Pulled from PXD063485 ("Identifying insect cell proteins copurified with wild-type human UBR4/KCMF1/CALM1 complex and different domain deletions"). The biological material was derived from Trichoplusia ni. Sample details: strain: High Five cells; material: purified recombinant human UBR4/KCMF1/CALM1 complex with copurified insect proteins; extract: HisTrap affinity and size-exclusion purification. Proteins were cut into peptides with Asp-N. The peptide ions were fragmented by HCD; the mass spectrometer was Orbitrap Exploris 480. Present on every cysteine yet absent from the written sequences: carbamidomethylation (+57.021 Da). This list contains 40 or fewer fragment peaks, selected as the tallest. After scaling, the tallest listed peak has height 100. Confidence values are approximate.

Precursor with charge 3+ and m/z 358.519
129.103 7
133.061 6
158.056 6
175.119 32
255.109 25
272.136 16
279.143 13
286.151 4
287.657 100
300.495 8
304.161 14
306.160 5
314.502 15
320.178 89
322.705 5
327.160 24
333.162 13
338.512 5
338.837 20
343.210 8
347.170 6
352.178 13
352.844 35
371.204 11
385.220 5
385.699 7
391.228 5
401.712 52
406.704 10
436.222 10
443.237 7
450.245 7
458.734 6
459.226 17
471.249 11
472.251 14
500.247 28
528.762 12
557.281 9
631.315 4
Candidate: DRVENRER
Estimated probability: 99%
Modifications: none
Formula: C41H72N18O16
Calculated monoisotopic mass: 1072.5374 Da
Matched intensity: 72%
Backbone bonds with an ion: 6 of 7
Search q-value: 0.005
From protein: Protein PRRC2C-like (LOC113493000, A0A7E5VE28)
Protein's organism: Trichoplusia ni
Neutral mass: 1072.535 Da
Stretches of unproven order: N5-R6
Explained peaks:
ion	m/z
y1+	175.119
y2+	304.161
y4++	287.657
y5++	352.178
y6++	401.712
y7+++	320.178
b2+	272.136
b3+	371.204
b4+	500.247
b6++	385.699
y2-H2O+	286.151
y3-NH3+	443.237
y4-NH3+	557.281
y4-NH3++	279.143
y7-NH3++	471.249
b2-NH3+	255.109
a3+	343.210
a4+	472.251
p-NH3+++	352.844
int(RVE)	385.220